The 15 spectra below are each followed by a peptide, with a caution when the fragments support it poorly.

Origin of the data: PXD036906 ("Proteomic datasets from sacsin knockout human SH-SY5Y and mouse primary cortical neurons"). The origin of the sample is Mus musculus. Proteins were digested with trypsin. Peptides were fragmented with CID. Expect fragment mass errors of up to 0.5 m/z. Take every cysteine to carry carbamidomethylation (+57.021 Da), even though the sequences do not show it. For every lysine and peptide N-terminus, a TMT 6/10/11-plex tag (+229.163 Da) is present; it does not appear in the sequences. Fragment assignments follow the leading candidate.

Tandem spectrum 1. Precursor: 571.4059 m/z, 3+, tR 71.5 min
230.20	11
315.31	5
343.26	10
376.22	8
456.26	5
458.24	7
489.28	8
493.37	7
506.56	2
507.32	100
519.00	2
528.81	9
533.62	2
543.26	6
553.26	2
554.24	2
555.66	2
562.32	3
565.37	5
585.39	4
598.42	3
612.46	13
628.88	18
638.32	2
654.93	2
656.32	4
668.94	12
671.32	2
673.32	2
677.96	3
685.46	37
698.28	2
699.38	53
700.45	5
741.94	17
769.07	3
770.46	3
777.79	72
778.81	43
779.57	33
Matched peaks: b1 (343.26), y1 (376.22), b2 (456.26), y2 (489.28), b5++ (507.32), y5++ (528.81), b3 (543.26), b7++ (612.46), y7++ (628.88), b4 (656.32), b8++ (668.94), y8++ (685.46), y4 (699.38), y4 13C (700.45)
Likeliest peptide: IISLKPIIK - firm

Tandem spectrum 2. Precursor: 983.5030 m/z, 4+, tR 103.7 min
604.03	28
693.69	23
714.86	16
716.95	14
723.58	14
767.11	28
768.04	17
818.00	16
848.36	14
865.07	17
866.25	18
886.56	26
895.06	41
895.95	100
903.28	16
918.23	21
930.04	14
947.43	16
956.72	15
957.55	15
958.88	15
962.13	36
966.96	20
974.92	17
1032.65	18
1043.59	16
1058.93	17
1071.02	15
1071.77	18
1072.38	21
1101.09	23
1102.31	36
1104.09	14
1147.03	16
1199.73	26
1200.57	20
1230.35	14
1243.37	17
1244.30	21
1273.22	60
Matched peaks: b12++ (895.95), y8 (947.43), y9-NH3 (1043.59), y19++ (1071.77), b18++ (1199.73), b19++ (1243.37)
Likeliest peptide: CVLEVISDSLSKPSPMPVSPECLETLQGDER - good

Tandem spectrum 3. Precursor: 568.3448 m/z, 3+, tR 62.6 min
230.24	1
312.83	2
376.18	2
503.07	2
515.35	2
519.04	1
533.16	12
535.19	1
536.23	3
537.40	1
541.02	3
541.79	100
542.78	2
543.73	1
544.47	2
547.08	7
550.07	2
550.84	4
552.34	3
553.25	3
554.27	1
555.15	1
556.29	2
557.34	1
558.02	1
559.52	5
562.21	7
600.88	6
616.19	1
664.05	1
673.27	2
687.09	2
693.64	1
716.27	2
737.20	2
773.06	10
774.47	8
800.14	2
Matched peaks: b3 (503.07), precursor-H2O+++ (562.21), y10++ (600.88)
Likeliest peptide: SADIALVAGGSRK - good

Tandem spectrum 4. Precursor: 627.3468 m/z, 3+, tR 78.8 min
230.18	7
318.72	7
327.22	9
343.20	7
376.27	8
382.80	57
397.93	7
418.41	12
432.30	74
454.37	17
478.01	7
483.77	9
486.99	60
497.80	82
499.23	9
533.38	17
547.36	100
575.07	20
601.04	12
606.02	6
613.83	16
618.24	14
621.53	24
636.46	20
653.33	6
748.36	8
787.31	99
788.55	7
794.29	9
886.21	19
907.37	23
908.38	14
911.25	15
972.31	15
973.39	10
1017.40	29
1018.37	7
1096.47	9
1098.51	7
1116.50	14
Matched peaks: b4++ (318.72), b5++ (382.80), b6++ (432.30), b7++ (497.80), b3 (499.23), b8++ (547.36), y5 (575.07), y11-H2O++ (613.83), b4-H2O (618.24), precursor-H2O+++ (621.53), b4 (636.46), b10++ (653.33), y13++ (748.36), y7 (787.31), y8 (886.21), y9 (1017.40), y9 13C (1018.37), y10-H2O (1098.51), y10 (1116.50)
Likeliest peptide: GVLHQVMVPDSEALR - firm

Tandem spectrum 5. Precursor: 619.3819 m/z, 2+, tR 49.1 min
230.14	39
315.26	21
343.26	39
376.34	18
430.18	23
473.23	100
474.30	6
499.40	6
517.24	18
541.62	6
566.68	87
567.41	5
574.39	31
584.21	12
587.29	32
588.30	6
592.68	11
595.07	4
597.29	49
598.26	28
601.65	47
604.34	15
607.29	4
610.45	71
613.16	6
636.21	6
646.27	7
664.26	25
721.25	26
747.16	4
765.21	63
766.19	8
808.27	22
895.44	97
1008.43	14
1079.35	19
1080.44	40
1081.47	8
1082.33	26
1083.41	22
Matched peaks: a1 (315.26), b1 (343.26), y1 (376.34), b2 (430.18), y2 (473.23), y2 13C (474.30), b3-H2O (499.40), b3 (517.24), y3 (574.39), precursor-H2O++ (610.45), a4 (636.21), b4-H2O (646.27), b4 (664.26), y4 (721.25), b5-H2O (747.16), b5 (765.21), b5 13C (766.19), y5 (808.27), y6 (895.44)
Likeliest peptide: ISSFTPK - firm

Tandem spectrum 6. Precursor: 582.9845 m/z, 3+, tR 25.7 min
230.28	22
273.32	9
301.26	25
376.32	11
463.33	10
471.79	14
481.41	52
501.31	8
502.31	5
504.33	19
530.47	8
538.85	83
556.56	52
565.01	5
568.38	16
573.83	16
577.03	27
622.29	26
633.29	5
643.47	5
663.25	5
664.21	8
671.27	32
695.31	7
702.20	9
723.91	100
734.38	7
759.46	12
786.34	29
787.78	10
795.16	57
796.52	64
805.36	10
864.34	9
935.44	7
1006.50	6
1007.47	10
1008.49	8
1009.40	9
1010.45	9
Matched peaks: a1 (273.32), b1 (301.26), y1 (376.32), b7++ (471.79), y6++ (481.41), y2 (504.33), y7++ (538.85), precursor-H2O+++ (577.03), b10++ (622.29), y3 (633.29), a5 (643.47), b5 (671.27), y11++ (723.91), y4 (734.38), b6 (786.34), y5 (805.36)
Likeliest peptide: APGSEDRATEQK - firm

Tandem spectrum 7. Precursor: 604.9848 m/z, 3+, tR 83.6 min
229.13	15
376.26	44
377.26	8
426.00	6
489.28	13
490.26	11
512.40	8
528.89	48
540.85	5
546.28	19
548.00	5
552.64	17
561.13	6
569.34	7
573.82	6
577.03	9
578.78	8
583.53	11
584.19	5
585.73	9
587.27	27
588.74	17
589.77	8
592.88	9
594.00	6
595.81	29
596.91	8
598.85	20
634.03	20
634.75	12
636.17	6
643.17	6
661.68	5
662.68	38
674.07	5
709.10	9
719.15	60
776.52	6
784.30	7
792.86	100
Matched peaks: y1 (376.26), y1 13C (377.26), y2 (489.28), y3 (546.28), b7++ (552.64), b8++ (634.03), b9++ (662.68), b10++ (719.15)
Likeliest peptide: GYCEAFFYGLK - good

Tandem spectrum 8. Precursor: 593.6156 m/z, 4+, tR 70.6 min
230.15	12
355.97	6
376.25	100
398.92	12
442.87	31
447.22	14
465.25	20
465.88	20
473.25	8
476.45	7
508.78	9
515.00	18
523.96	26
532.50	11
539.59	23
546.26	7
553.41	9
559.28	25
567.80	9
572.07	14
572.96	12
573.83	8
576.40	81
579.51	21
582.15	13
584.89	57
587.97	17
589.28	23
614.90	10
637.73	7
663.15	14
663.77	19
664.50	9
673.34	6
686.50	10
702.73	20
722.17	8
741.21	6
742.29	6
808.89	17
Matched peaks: y1 (376.25), y8+++ (442.87), a3 (447.22), b7++ (473.25), y9+++ (476.45), b8++ (523.96), precursor-H2O++++ (589.28), y7++ (614.90), b12++ (722.17)
Likeliest peptide: STGLELDTPSLVPVKK - good

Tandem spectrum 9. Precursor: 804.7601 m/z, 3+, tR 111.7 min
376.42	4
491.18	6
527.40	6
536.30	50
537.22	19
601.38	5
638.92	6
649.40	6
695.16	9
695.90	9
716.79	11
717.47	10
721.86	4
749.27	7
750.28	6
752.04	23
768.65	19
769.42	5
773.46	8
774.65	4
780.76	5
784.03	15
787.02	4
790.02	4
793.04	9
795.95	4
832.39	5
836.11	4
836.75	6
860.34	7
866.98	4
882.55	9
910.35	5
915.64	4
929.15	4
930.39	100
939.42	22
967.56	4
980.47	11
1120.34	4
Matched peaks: y4 (536.30), y4 13C (537.22), b9-H2O++ (601.38), b10++ (638.92), y5 (649.40), b11++ (695.16), b12++ (752.04), y14++ (790.02), b14++ (882.55), y7 (910.35), b15-H2O++ (930.39), b15++ (939.42)
Likeliest peptide: YPIACANSIGLLCTIPYTR - good

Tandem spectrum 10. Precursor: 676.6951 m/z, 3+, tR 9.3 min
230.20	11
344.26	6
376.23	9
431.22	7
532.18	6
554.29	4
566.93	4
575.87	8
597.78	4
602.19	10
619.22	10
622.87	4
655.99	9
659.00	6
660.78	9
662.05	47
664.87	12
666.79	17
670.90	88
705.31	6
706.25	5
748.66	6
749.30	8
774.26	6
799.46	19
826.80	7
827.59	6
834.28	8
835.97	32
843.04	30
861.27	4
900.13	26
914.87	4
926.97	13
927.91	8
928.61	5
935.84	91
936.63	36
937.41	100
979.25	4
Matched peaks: b1 (344.26), y1 (376.23), b2 (431.22), y8++ (554.29), b9++ (575.87), y9++ (597.78), b4-NH3 or y3-NH3 (602.19), y3 or b4 (619.22), b11-H2O++ (660.78), y10++ (662.05), precursor-H2O+++ (670.90), y13++ (799.46), b14++ (826.80), b6 (834.28), y14++ (843.04)
Likeliest peptide: NSTSSQSQTSTASRK - firm

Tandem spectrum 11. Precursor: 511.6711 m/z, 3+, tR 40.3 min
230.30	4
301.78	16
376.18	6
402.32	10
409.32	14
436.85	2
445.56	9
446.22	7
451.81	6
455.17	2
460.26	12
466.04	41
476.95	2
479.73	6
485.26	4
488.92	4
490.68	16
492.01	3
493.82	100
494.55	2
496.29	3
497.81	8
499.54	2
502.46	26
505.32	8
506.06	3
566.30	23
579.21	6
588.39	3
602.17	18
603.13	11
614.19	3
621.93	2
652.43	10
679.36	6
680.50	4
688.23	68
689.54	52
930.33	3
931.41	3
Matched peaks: y1 (376.18), b2 (402.32), y4++ (460.26), y6++ (566.30), b4 (614.19)
Likeliest peptide: GDLVSVKK - tentative or QKTDILK - speculative
The fragments do not clearly separate these candidates.

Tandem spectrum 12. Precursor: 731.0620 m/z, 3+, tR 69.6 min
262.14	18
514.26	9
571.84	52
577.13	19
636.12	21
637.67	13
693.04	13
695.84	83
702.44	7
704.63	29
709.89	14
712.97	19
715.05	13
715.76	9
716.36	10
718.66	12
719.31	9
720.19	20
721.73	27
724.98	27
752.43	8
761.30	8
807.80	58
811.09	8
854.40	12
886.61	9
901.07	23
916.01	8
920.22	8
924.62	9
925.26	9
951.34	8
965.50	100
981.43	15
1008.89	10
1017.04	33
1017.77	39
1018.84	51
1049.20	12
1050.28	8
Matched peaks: y2 (262.14), b5++ (514.26), b6++ (571.84), y4 (577.13), b7++ (636.12), b8++ (693.04), precursor-H2O+++ (724.98), y10-H2O++ (752.43), y10++ (761.30), b10++ (807.80), b11++ (901.07), y13-H2O++ (916.01), y7 (920.22), y13++ (925.26), b12++ (965.50), b13++ (1008.89)
Likeliest peptide: LQQAKDEITEWESR - firm

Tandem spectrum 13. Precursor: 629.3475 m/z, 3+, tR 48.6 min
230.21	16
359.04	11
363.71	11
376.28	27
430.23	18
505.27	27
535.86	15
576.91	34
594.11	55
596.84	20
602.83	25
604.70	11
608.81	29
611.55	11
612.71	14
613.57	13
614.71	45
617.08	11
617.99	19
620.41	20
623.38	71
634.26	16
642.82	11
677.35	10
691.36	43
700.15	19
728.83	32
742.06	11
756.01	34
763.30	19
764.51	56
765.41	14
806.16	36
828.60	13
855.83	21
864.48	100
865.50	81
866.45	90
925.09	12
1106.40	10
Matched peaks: b1 (359.04), y1 (376.28), b2 (430.23), y2 (505.27), b9-H2O++ (617.99), precursor-H2O+++ (623.38), y3 (634.26), b10++ (691.36), y10++ (728.83), b11++ (756.01), y4 (763.30), y11++ (764.51), y5 (864.48), y7 (1106.40)
Likeliest peptide: EAPPRELTEEEK - firm

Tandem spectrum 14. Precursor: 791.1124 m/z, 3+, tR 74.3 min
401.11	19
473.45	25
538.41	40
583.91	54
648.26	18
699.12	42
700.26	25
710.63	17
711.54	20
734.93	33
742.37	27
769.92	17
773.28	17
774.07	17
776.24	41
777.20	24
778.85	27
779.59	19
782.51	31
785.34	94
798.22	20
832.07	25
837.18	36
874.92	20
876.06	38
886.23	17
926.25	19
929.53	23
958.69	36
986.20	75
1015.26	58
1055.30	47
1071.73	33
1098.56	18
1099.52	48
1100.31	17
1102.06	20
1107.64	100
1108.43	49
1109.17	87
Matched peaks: y3 (401.11), y7++ (538.41), precursor-H2O+++ (785.34), y12++ (837.18), y6-NH3 (929.53), y14++ (958.69), b13++ (986.20), y15++ (1015.26), b15++ (1099.52)
Likeliest peptide: LLNEVQQLEESTKPER - firm

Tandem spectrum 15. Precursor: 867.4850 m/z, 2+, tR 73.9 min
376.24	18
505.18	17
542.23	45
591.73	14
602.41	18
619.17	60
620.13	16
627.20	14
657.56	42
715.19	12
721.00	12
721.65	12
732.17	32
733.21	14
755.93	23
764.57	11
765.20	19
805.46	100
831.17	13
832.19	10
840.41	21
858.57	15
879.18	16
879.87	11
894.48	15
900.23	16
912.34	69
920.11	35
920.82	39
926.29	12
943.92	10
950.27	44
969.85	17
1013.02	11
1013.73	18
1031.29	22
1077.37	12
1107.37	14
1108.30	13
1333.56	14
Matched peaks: y1 (376.24), y8++ (619.17), b4 (627.20), precursor-H2O++ (858.57), y9 (1333.56)
Likeliest peptide: GNPEPIFSWTK - good